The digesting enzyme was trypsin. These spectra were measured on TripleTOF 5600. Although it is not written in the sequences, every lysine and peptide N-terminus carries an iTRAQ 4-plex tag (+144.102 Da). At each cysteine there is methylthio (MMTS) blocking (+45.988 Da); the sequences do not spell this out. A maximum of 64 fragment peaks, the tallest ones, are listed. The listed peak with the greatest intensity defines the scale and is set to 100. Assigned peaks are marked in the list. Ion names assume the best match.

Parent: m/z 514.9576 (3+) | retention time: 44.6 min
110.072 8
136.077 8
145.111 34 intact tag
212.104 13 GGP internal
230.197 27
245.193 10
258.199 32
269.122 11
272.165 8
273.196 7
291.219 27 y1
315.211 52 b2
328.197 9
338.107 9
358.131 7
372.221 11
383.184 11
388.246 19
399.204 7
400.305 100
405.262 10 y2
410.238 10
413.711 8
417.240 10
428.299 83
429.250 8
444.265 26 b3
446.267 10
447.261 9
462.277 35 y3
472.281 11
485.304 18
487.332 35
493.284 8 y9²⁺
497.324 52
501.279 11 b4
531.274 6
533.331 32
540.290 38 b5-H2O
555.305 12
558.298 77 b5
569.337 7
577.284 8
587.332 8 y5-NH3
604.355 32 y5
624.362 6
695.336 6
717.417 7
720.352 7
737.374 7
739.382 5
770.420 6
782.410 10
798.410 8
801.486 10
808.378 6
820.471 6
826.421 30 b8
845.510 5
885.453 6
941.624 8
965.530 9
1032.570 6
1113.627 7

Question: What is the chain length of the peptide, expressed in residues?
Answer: The peptide is 14 residues long.

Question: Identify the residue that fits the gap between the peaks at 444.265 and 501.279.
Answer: Observed difference: 57.014. Matching residue: glycine (G). Residue mass: 57.021.

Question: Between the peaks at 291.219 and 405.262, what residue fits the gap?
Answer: The gap amounts to 114.043; the matching residue is asparagine (N) at residue mass 114.043.

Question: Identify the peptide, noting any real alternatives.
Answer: VAEGGPNGLAAGNK - 0.99

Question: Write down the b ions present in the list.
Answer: b2, b3, b4, b5 and b8.

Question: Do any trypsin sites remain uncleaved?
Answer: It has none.

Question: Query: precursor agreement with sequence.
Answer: theoretical_mz=514.9541; error=+6.8 ppm.